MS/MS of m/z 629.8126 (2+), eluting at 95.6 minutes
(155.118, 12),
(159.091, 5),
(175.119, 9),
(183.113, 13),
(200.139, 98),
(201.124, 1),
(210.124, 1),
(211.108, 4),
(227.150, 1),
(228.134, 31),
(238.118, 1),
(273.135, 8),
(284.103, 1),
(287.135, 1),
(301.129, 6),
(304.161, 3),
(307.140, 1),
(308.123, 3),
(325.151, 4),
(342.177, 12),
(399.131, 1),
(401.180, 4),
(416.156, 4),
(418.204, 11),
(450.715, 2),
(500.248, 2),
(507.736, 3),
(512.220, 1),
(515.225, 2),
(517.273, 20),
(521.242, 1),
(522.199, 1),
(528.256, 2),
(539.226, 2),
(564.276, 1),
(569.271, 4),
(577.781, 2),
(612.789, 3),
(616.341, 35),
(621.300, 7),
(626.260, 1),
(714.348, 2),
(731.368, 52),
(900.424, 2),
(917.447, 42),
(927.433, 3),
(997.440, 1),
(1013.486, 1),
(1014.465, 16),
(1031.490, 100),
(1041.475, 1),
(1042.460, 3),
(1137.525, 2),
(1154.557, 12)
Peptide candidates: {"NINWDVVNER": "99%"}
Theoretical neutral mass: 1257.6102 Da
Share of listed intensity explained: 87%
Cleavages seen: 8 of 9
Organism: Aquifex aeolicus
Neutral mass: 1257.611 Da
Assignments: immonium W at 159.091, y(1) at 175.119, a(2) at 200.139, b(2)-H2O at 210.124, b(2)-NH3 at 211.108, b(2) at 228.134, int NW-CO at 273.135, y(2)-NH3 at 287.135, int NW at 301.129, y(2) at 304.161, b(3)-NH3 at 325.151, b(3) at 342.177, y(3)-NH3 at 401.180, int NWD at 416.156, y(3) at 418.204, y(7)-NH3++ at 450.715, y(4)-NH3 at 500.248, y(8)-NH3++ at 507.736, int NWDV at 515.225, y(4) at 517.273, b(4) at 528.256, y(9)-NH3++ at 564.276, y(5) at 616.341, p-NH3++ at 621.300, b(5)-NH3 at 626.260, y(6)-NH3 at 714.348, y(6) at 731.368, y(7)-NH3 at 900.424, y(7) at 917.447, y(8)-H2O at 1013.486, y(8)-NH3 at 1014.465, y(8) at 1031.490

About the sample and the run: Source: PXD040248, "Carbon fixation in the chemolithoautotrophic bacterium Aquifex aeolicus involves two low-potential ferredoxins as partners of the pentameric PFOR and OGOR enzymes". This one is from Aquifex aeolicus. Conditions of this sample: strain: VF5; material: cells; medium: SME mineral medium with thiosulfate under H2/CO2; time: late exponential phase; extract: total protein extract (5% SDS), S-Trap digestion. Digestion of the proteins employed trypsin. The fragmentation method was HCD, and the measurements were made on Q Exactive.